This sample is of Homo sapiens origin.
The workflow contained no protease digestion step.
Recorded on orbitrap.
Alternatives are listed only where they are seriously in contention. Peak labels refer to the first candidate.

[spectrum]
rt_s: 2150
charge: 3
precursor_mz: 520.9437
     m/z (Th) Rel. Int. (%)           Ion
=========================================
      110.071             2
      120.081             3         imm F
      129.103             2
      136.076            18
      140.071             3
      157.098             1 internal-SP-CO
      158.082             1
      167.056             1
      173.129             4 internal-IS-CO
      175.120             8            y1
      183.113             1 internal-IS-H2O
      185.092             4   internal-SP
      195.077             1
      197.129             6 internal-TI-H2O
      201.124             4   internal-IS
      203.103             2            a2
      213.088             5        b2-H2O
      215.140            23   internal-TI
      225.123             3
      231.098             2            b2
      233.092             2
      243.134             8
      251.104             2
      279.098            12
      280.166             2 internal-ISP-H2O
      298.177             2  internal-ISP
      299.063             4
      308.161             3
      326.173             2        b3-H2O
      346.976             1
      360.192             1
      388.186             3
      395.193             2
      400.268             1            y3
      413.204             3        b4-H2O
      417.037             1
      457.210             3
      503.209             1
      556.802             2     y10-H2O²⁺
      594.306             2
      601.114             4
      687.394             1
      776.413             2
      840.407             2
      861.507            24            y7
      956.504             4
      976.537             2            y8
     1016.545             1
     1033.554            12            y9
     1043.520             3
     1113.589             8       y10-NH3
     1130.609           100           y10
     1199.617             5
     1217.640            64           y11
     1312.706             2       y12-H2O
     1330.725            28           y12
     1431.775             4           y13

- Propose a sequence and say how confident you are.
  ETISPGDGRTFPKR
P(correct): 99%